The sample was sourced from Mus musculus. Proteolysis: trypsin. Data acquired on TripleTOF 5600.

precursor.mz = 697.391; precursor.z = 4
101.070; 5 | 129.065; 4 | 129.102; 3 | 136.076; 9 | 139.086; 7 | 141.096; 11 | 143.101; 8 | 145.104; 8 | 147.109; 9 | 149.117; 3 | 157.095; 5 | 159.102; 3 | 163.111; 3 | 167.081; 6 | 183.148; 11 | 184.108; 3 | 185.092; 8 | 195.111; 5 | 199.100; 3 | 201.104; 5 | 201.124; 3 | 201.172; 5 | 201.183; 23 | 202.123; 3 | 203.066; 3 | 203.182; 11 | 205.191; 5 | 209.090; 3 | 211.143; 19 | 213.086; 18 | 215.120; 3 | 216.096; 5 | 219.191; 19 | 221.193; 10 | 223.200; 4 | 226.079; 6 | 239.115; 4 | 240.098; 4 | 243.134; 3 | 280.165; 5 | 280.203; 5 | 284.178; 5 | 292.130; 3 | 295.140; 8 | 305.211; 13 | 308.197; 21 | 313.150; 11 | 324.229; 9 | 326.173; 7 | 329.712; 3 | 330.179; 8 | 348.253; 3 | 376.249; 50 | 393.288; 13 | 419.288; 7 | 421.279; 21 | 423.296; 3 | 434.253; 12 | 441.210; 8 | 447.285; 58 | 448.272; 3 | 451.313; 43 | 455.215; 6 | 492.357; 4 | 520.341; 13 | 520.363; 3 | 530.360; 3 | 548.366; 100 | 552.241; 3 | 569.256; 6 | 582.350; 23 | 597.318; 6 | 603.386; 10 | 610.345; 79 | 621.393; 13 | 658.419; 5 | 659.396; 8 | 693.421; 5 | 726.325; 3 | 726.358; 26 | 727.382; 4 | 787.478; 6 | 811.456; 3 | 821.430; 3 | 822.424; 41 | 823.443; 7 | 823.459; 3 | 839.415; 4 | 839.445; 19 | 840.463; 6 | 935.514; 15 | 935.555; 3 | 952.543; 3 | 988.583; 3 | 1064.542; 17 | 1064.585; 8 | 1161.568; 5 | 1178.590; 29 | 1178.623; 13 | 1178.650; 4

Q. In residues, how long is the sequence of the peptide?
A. The peptide has 20 residues.

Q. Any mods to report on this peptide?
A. Yes, record an iTRAQ 8-plex tag on the N-terminus and an iTRAQ 8-plex tag on K20.

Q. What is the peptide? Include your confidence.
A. [iTRAQ8plex]-AAYPDLENPPLIVTPSQQPK[iTRAQ8plex], high

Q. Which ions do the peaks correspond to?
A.
  548.37 y2
  610.35 b3
  447.29 b2
  376.25 b1
  451.31 y1
  822.42 b5
  1178.59 b8
  582.35 a3
  308.20 int(PPL)
  421.28 int(PPLI)
  211.14 int(PL)
  213.09 int(PD)
  1064.54 b7
  935.51 b6
  305.21 cleaved tag
  621.39 int(PPLIVT)
  520.34 int(PPLIV)
  313.15 int(PSQ)
  183.15 int(PL-CO)
  136.08 Imm-Y
  659.40 y3-NH3
  295.14 int(PSQ-H2O)
  185.09 int(PS)
  419.29 a2
  167.08 int(PS-H2O)
  569.26 int(PDLEN)
  1161.57 b8-NH3
  101.07 Imm-Q
  195.11 int(PP)
  157.10 int(PS-CO)
  216.10 int(SQ)
  243.13 int(LE)
  530.36 y2-H2O
  348.25 a1
  423.30 int(PLIV)

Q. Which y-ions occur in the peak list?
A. y1 and y2.

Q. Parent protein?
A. Arginine--tRNA ligase, cytoplasmic (Rars1, Q9D0I9), residues 90 to 109.